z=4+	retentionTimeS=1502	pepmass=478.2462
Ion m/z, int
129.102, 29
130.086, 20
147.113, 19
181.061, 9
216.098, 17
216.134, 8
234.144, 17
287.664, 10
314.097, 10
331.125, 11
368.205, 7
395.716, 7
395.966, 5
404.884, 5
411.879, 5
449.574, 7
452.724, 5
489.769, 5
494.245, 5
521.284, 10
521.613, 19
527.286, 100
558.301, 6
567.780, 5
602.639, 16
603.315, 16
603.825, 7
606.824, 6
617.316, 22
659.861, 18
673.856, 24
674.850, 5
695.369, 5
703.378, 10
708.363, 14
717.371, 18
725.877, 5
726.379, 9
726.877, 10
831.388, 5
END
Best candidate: SQDPRNPHNDRFVLSK - 90%
Molecular formula: C81H128N28O26; Precursor error: +0.1 ppm; Bond coverage: 7 of 15; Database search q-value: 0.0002; Species: Homo sapiens; Neutral mass: 1908.956 Da; Order taken from the database: S1-Q2, P4-N6, N9-L14
Peaks accounted for:
* 147.113 = y1
* 234.144 = y2
* 489.769 = y8²⁺
* 558.301 = y9²⁺
* 606.824 = y10²⁺
* 404.884 = y10³⁺
* 527.286 = y13³⁺
* 395.716 = y13⁴⁺
* 216.098 = b2
* 331.125 = b3
* 129.102 = y1-H2O
* 130.086 = y1-NH3
* 216.134 = y2-H2O
* 314.097 = b3-NH3
* 368.205 = internal PRN
* 395.966 = y13⁴⁺ isotope

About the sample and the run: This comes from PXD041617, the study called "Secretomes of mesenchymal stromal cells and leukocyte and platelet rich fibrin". Derived from Homo sapiens. Sample conditions: material: L-PRF conditioned medium; extract: conditioned medium, 3 kDa ultrafiltration. The sample was digested using trypsin. Fragmentation: HCD; instrument: LTQ Orbitrap Elite.